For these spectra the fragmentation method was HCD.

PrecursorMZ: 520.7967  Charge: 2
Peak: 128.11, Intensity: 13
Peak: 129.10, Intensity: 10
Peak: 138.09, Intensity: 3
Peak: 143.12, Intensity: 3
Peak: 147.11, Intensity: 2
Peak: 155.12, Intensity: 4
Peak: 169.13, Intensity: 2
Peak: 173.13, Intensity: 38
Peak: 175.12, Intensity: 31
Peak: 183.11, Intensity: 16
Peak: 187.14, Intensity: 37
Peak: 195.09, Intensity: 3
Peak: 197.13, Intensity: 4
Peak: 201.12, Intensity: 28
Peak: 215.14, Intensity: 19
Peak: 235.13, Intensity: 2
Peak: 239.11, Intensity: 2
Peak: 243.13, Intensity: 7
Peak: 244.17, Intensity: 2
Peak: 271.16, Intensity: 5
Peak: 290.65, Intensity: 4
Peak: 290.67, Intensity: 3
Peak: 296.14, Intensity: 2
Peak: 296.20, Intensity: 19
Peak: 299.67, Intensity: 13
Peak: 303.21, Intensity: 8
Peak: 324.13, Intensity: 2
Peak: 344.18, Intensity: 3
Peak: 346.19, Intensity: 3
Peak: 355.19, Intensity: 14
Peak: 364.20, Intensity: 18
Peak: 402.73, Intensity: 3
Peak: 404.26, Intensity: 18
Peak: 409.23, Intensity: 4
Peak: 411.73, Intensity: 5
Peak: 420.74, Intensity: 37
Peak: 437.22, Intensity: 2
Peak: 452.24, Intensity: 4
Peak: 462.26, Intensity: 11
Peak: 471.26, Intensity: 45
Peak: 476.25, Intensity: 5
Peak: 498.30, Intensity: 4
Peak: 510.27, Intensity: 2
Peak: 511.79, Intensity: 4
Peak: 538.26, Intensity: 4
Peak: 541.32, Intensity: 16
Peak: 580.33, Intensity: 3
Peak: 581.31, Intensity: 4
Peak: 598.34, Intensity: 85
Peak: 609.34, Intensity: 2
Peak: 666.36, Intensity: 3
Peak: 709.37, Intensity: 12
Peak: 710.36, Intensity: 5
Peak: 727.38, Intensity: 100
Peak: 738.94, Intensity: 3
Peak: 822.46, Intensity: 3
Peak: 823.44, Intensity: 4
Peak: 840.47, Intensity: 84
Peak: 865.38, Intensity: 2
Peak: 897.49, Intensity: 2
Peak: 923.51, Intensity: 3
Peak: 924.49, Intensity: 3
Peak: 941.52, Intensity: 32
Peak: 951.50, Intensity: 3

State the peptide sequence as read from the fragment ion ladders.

Since the precursor at m/z 520.7967 has charge 2+, its neutral mass is 1039.579 Da.

Reading the y ions from the C-terminus, with water plus a proton (19.018) as the start:
y1 175.12: +156.10 = R
y2 303.21: +128.09 = K
y3 404.26: +101.05 = T
y4 541.32: +137.06 = H
y5 598.34: +57.02 = G
y6 727.38: +129.04 = E
y7 840.47: +113.09 = L/I
y8 941.52: +101.05 = T
End of the y ladder to MH+: 99.07 = V

The matching peptide is VTLEGHTKR; 1039.577 Da is its calculated mass. Note that the steps do not separate L from I.

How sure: firm, 99%
Interpreted peaks: 727.38 y6, 598.34 y5, 840.47 y7, 471.26 y8^2, 173.13 a2, 187.14 int(TL-CO), 420.74 y7^2, 941.52 y8, 175.12 y1, 201.12 b2, 215.14 int(TL), 296.20 b3-H2O, 364.20 y6^2, 404.26 y3, 183.11 b2-H2O, 541.32 y4, 355.19 y6-H2O^2, 299.67 y5^2, 709.37 y6-H2O, 462.26 y8-H2O^2, 303.21 y2, 243.13 int(LE), 710.36 y6-NH3, 271.16 y4^2, 411.73 y7-H2O^2, 823.44 y7-NH3, 197.13 int(TL-H2O), 511.79 p-H2O^2, 581.31 y5-NH3, 822.46 y7-H2O, 344.18 int(TLE), 923.51 y8-H2O, 195.09 int(GH), 290.67 y5-H2O^2, 924.49 y8-NH3, 580.33 y5-H2O, 437.22 int(LEGH), 296.14 int(GHT), 324.13 int(EGH), 239.11 int(HT)